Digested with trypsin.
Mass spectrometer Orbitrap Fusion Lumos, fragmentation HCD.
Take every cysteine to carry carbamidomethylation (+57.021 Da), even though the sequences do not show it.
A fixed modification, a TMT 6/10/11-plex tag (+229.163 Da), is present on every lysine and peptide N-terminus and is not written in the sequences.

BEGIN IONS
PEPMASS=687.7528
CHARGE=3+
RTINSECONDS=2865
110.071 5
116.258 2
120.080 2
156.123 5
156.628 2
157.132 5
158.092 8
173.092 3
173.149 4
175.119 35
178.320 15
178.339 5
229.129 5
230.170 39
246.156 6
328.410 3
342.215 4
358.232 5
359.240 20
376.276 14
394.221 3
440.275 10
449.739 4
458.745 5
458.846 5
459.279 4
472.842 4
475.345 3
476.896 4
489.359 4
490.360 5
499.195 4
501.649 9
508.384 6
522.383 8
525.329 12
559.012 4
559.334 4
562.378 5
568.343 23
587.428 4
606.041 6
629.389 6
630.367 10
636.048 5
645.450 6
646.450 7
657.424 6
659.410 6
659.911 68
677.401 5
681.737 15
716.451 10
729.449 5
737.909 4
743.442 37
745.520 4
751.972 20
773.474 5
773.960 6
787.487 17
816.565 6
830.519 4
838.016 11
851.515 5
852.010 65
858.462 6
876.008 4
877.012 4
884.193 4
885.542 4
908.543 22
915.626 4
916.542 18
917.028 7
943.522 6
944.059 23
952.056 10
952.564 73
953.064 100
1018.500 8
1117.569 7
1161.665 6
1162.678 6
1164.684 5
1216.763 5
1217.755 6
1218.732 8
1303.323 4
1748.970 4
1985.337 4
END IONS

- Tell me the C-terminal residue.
  R, arginine.

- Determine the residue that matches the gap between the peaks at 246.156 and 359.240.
  The difference is 113.084, which corresponds to leucine or isoleucine (L/I), residue mass 113.084.

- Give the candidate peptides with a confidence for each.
  KKVCDIAAELAR
Reliability: 0.99
Next best: none

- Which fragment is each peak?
  158.092 -> y1-NH3, 175.119 -> y1, 229.129 -> y2-NH3, 230.170 -> cleaved tag, 246.156 -> y2, 342.215 -> y3-NH3, 359.240 -> y3, 472.842 -> b2++, 522.383 -> b3++, 587.428 -> b1, 630.367 -> y6, 659.911 -> b5++, 681.737 -> p-H2O+++, 716.451 -> b6++, 737.909 -> y11++, 743.442 -> y7, 751.972 -> b7++, 787.487 -> b8++, 852.010 -> b9++, 858.462 -> y8, 908.543 -> b10++, 944.059 -> b11++, 1018.500 -> y9, 1117.569 -> y10